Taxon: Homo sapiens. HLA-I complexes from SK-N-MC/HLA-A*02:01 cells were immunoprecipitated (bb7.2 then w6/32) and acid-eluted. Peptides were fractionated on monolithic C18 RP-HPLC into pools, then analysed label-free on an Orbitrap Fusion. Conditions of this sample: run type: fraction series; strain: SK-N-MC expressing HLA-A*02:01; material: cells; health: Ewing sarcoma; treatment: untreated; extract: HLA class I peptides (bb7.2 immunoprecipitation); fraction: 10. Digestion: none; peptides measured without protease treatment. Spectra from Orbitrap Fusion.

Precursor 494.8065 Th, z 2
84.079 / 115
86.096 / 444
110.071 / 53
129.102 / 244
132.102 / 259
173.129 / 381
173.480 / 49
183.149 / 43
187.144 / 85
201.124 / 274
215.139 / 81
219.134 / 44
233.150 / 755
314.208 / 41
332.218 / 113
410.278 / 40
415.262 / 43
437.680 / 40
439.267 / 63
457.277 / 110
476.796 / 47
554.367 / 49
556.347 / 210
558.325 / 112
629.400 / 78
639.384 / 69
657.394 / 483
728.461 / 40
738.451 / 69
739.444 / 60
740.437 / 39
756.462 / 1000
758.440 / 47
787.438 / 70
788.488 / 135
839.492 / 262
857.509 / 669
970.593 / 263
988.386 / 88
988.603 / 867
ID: SLKQTVVTL (prob. 0.99)
Modified residues: none
Chemical formula: C44H81N11O14
Monoisotopic mass: 987.5964 Da
Explained intensity: 79%
Precursor neutral mass: 987.598 Da
Stretches of unproven order: S1-L2, K3-Q4
Explained peaks: 86.096 imm(L/I); 132.102 y1; 173.129 a2; 201.124 b2; 215.139 y2-H2O; 233.150 y2; 314.208 y3-H2O; 332.218 y3; 439.267 b4-H2O; 457.277 b4; 558.325 b5; 629.400 a6; 639.384 b6-H2O; 657.394 b6; 738.451 b7-H2O; 756.462 b7; 788.488 y7; 839.492 b8-H2O; 857.509 b8; 988.603 prec